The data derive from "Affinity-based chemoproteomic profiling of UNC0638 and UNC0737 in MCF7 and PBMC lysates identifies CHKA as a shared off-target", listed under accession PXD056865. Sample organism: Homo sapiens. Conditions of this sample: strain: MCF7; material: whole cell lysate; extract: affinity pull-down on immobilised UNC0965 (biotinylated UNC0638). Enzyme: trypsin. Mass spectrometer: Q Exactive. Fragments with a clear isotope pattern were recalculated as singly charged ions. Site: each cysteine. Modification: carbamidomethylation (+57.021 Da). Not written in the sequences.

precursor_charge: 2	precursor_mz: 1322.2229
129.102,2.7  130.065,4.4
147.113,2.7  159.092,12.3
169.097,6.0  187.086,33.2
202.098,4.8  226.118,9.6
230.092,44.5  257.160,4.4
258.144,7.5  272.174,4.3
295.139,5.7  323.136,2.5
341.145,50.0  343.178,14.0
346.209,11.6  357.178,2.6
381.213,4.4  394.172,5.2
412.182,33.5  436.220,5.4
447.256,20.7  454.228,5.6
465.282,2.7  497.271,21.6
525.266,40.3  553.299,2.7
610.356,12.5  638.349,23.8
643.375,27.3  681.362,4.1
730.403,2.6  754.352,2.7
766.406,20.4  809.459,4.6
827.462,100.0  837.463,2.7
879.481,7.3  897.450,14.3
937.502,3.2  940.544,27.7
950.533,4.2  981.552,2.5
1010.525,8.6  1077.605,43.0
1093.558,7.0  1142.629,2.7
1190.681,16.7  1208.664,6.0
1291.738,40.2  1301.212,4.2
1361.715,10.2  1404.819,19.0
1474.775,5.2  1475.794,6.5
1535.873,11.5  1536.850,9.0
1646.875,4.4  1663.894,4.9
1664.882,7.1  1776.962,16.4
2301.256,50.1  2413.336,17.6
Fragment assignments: {"y1-H2O": 129.102, "y1": 147.113, "imm. W": 159.092, "internal-PA": 169.097, "a1": 202.098, "internal-PAG": 226.118, "b1": 230.092, "y2-H2O": 257.160, "y2-NH3": 258.144, "internal-PAGD": 341.145, "b2": 343.178, "y3": 346.209, "internal-GDAL": 357.178, "internal-PSPV": 381.213, "internal-PAGDA": 412.182, "y4": 447.256, "internal-ITIH": 465.282, "internal-PVTAQ": 497.271, "internal-PAGDAL": 525.266, "internal-PSPVTA": 553.299, "y6": 643.375, "y7": 730.403, "b7": 754.352, "y8": 827.462, "y9": 940.544, "y10": 1077.605, "y22-NH3 2+": 1142.629, "y11": 1190.681, "y12": 1291.738, "y13": 1404.819, "y14": 1535.873, "y22": 2301.256}
Top hit: [+43.0058]-WLPAGDALLQMITIHLPSPVTAQK 0.90
Modified residues: carbamylation on the N-terminus
Elemental formula: C121H195N31O33S
Calculated monoisotopic mass: 2642.4254 Da
Precursor mass error: +2.2 ppm
Bonds covered: 15 of 23
From protein: Elongation factor 2 (EEF2, P13639)
Location: 343-366
Order taken from the database: P3-A7, L8-Q10, P19-V20, A22-Q23